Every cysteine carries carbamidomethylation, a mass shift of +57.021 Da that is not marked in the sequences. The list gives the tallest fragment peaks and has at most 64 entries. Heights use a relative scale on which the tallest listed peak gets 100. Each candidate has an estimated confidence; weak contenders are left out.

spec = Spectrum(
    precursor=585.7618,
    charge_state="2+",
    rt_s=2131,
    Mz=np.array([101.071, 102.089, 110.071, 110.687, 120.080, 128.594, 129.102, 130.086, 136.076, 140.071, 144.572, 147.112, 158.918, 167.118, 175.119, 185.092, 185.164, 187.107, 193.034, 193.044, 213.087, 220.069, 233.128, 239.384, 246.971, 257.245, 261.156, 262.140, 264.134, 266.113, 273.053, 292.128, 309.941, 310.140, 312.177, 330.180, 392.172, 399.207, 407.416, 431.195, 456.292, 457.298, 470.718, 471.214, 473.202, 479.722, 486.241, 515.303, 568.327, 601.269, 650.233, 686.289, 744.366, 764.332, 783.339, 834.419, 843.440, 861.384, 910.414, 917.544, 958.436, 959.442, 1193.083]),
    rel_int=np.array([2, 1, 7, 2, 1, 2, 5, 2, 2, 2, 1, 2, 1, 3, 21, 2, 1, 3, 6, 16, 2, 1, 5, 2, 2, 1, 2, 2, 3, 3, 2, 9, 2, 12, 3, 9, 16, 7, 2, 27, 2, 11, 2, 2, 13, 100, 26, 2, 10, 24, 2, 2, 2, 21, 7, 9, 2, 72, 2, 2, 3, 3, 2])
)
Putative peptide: (-17.03)-QTPPYDSSHR
P(correct): 0.99
Mods: cyclisation to pyroglutamate on the N-terminus
Chemical formula: C50H71N15O18
Intensity explained: 69%
Bond coverage: 8 of 9
Species: Homo sapiens
Precursor neutral mass: 1169.509 Da
Fragment matches: y8^2 = 479.722, y7 = 861.384, y7^2 = 431.195, y4 = 486.241, y5 = 601.269, y1 = 175.119, y6 = 764.332, PPYD internal = 473.202, b3 = 310.140, b3-H2O = 292.128, imm H = 110.071, y3 = 399.207, y8 13C = 959.442, y8 = 958.436, y2 = 312.177, y8-H2O^2 = 470.718, imm Y = 136.076, b2 = 213.087, a2 = 185.092, imm Q = 101.071

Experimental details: The biological source of the sample is Homo sapiens. Experimental condition: extract: depleted plasma, basic reversed-phase peptide fraction; fraction: 1. Protein digestion was performed with trypsin. Fragmented by HCD.